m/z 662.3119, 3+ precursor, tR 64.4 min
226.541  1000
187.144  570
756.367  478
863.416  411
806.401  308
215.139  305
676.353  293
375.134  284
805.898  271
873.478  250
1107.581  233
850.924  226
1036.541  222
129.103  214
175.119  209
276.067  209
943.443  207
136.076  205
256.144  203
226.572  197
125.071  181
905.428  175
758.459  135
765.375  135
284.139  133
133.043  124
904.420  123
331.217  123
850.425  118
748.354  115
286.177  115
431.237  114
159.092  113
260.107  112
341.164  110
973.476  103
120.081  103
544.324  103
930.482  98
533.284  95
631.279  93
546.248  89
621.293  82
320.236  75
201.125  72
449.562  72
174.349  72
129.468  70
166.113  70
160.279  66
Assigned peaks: 133.04 -> imm. C(cam), 136.08 -> imm. Y, 166.11 -> y2++, 175.12 -> y1, 260.11 -> b2, 331.22 -> y2, 375.13 -> b3, 533.28 -> y4, 631.28 -> y5-NH3, 676.35 -> y12++, 756.37 -> y13++, 805.90 -> y14++, 806.40 -> y14++ isotope, 863.42 -> y15++
Putative peptide: VC[Carbamidomethyl]DVC[Carbamidomethyl]GAYLSVLDSDRR (99%)
Mods: carbamidomethylation on C2 and carbamidomethylation on C5
Molecular formula: C81H133N25O29S2
Monoisotopic mass: 1983.9142 Da
Mass error: -0.2 ppm
Matched intensity: 32%
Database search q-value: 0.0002
Order taken from the database: V1-C2, G6-D13, S14-D15
Probably mixed in: TLAYDTILANAR (2+), giving 215.14 -> b2, 286.18 -> b3, 431.24 -> y4, 544.32 -> y5, 873.48 -> y8, 1036.54 -> y9, 1107.58 -> y10

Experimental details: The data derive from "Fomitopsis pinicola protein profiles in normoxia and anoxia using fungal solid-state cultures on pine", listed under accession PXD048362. The sample was prepared from Fomitopsis pinicola. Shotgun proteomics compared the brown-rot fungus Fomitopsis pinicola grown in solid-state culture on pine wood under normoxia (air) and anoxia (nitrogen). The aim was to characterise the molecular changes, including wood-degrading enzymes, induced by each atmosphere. Cleavage enzyme: trypsin. The peptides were measured on Orbitrap Exploris 480.